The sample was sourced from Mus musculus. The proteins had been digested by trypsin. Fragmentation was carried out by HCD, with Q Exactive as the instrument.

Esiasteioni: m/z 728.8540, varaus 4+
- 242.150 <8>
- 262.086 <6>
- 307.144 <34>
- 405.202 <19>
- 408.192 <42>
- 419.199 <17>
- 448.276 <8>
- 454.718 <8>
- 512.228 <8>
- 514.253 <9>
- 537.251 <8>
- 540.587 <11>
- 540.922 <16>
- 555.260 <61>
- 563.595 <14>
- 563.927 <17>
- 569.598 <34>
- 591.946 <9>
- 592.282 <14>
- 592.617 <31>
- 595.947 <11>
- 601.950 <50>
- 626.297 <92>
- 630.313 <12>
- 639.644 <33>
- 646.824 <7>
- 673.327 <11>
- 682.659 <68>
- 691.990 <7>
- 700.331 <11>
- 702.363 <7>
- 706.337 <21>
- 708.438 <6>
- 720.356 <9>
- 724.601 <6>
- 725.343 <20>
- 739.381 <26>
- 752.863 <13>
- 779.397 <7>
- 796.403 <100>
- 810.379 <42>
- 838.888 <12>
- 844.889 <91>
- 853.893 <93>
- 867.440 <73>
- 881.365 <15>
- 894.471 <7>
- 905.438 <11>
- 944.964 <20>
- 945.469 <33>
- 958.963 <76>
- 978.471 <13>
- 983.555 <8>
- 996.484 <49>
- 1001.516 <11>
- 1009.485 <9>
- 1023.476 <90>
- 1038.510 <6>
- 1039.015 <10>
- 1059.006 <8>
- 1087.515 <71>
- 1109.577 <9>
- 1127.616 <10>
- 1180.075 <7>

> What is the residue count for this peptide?
The peptide is 25 residues long.

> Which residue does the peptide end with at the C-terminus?
Lysine [K].

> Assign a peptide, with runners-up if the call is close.
GYRHWHADLRPDDSPLEAGLAFTC[+57.0215]K [0.99]

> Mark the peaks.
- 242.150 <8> [AGL internal]
- 262.086 <6> [TC[+57.0215] internal]
- 307.144 <34> [y2]
- 405.202 <19> [?]
- 408.192 <42> [y3]
- 419.199 <17> [b6 2+]
- 448.276 <8> [?]
- 454.718 <8> [b7 2+]
- 512.228 <8> [b8 2+]
- 514.253 <9> [b4]
- 537.251 <8> [y4-H2O]
- 540.587 <11> [b13 3+]
- 540.922 <16> [b13 3+ M+1]
- 555.260 <61> [y4]
- 563.595 <14> [?]
- 563.927 <17> [?]
- 569.598 <34> [b14 3+]
- 591.946 <9> [?]
- 592.282 <14> [?]
- 592.617 <31> [?]
- 595.947 <11> [?]
- 601.950 <50> [b15 3+]
- 626.297 <92> [y5]
- 630.313 <12> [?]
- 639.644 <33> [b16 3+]
- 646.824 <7> [b10 2+]
- 673.327 <11> [?]
- 682.659 <68> [b17 3+]
- 691.990 <7> [?]
- 700.331 <11> [b5]
- 702.363 <7> [?]
- 706.337 <21> [b18 3+]
- 708.438 <6> [?]
- 720.356 <9> [?]
- 724.601 <6> [parent-NH3 4+]
- 725.343 <20> [b19 3+]
- 739.381 <26> [y6]
- 752.863 <13> [b12 2+]
- 779.397 <7> [?]
- 796.403 <100> [y7]
- 810.379 <42> [b13 2+]
- 838.888 <12> [?]
- 844.889 <91> [b14-H2O 2+]
- 853.893 <93> [b14 2+]
- 867.440 <73> [y8]
- 881.365 <15> [?]
- 894.471 <7> [?]
- 905.438 <11> [?]
- 944.964 <20> [?]
- 945.469 <33> [y17 2+]
- 958.963 <76> [b16 2+]
- 978.471 <13> [y9-H2O]
- 983.555 <8> [?]
- 996.484 <49> [y9]
- 1001.516 <11> [?]
- 1009.485 <9> [?]
- 1023.476 <90> [b17 2+]
- 1038.510 <6> [y19 2+]
- 1039.015 <10> [y19 2+ M+1]
- 1059.006 <8> [b18 2+]
- 1087.515 <71> [b19 2+]
- 1109.577 <9> [y10]
- 1127.616 <10> [?]
- 1180.075 <7> [?]